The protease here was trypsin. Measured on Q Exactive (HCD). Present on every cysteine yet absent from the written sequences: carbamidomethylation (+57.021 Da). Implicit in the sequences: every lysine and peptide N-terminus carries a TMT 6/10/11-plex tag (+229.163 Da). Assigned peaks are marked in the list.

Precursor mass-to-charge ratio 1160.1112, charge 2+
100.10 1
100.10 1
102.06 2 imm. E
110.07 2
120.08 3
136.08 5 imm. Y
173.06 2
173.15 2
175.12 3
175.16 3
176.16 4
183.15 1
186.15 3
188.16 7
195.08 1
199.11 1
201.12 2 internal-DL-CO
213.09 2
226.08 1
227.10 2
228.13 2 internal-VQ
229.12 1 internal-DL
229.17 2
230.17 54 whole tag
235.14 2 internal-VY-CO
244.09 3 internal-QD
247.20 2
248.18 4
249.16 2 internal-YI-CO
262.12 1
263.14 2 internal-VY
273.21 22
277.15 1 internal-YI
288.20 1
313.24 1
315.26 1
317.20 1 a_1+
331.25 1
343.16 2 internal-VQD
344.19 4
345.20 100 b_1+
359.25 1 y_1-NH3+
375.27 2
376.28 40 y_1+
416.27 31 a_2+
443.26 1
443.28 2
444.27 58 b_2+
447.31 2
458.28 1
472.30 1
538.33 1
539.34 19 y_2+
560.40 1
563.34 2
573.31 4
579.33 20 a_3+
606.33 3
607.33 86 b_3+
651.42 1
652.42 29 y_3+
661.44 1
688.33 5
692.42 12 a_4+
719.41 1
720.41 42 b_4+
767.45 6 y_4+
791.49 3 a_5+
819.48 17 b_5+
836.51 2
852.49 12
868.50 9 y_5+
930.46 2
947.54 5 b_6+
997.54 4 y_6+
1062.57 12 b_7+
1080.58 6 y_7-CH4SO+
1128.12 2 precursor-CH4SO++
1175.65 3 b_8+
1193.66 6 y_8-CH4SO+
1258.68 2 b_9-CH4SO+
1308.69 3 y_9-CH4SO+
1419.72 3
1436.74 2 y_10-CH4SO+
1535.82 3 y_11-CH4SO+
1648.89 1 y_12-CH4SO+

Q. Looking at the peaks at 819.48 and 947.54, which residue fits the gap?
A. Here the gap is 128.06, a match for glutamine (Q) with its residue mass of 128.06.

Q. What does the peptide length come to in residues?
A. A total of 15 residues.

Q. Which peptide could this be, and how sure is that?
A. {"DVYIVQDLM(+15.99)ETDLYK": 0.99}

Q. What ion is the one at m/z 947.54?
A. What appears at m/z 947.54 is b_6+, namely the first 6 residues (DVYIVQ), charge 1+.

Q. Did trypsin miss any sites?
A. There are none.